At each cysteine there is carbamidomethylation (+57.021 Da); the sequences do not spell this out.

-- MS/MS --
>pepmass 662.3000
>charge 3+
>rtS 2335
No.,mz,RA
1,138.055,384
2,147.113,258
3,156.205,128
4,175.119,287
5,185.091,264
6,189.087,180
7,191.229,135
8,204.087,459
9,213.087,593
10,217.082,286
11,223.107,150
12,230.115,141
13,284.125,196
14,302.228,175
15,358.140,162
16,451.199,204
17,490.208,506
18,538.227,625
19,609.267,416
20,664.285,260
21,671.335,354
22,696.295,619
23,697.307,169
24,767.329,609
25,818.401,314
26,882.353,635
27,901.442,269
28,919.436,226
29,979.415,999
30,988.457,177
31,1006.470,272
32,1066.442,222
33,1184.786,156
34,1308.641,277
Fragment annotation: 147.11 y(1); 451.20 y(4); 538.23 y(5); 609.27 y(6); 696.30 y(7); 767.33 y(8); 882.35 y(9); 979.42 y(10); 490.21 y(10)++; 1066.44 y(11); 671.34 b(7); 818.40 b(8); 919.44 b(9); 1006.47 b(10); 901.44 b(9)-H2O; 988.46 b(10)-H2O; 185.09 internal SP; 189.09 internal TS; 213.09 internal PD; 284.13 internal PDA
Matches:
- KELAGGDFTSPDASASSCGK (confidence 0.99)
Molecular formula: C81H129N23O33S; Monoisotopic mass: 1983.8844 Da; Precursor mass error: -3.1 ppm; Intensity explained: 71%; Bonds covered: 11 of 19; From protein: Neurabin-1 (PPP1R9A, Q9ULJ8); Location: 362-381; Taxon: Homo sapiens; Order not shown by the fragments: K1-D7, S17-G19

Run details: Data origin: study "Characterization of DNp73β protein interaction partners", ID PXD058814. The sample analysed here came from Homo sapiens. Recorded for this sample: strain: Saos-2; material: cells; extract: co-immunoprecipitate. The proteins underwent trypsin digestion. Which instrument and fragmentation? Q Exactive HF and HCD.